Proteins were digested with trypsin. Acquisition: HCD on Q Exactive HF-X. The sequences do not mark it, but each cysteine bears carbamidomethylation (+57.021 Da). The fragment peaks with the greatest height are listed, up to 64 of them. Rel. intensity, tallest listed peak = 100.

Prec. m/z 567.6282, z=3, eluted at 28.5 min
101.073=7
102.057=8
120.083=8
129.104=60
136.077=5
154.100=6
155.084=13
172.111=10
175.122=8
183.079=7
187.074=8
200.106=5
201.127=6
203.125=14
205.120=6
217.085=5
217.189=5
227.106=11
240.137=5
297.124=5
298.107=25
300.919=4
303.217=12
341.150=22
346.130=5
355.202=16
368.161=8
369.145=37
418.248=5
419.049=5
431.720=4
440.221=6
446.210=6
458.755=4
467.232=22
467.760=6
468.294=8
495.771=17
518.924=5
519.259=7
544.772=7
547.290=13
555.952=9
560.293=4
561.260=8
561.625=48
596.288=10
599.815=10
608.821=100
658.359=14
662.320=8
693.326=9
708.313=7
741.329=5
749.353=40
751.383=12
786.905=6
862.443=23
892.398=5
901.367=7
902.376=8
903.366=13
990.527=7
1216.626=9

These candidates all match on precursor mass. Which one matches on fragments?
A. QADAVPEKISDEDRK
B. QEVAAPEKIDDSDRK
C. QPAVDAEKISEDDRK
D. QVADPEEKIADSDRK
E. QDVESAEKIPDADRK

Pick A, QADAVPEKISDEDRK. b and y ions that find a matching peak: 16 for A, 4 for B, 10 for C, 3 for D and 3 for E.

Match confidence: almost certain
Peak labels:
| m/z | ion |
|---|---|
| 303.217 | y2 +RK |
| 418.248 | y3 +D |
| 547.290 | y4 +E |
| 662.320 | y5 +D |
| 749.353 | y6 +S |
| 862.443 | y7 +I |
| 431.720 | y7++ |
| 990.527 | y8 +K |
| 495.771 | y8++ |
| 560.293 | y9++ +E |
| 1216.626 | y10 +P |
| 608.821 | y10++ |
| 658.359 | y11++ +V |
| 751.383 | y13++ +DA |
| 786.905 | y14++ +A |
| 200.106 | b2 +QA |
| 129.104 | y1-H2O |
| 599.815 | y10-H2O++ |
| 183.079 | b2-NH3 |
| 297.124 | b3-H2O |
| 298.107 | b3-NH3 |
| 368.161 | b4-H2O |
| 369.145 | b4-NH3 |
| 467.232 | b5-H2O |
| 693.326 | b7-H2O |
| 467.760 | b9-H2O++ |
| 101.073 | a1 |
| 172.111 | a2 |
| 561.625 | p-H2O+++ |
| 187.074 | int AD |
| 201.127 | int IS |
| 227.106 | int PE |
| 355.202 | int PEK |
| 102.057 | Imm-E |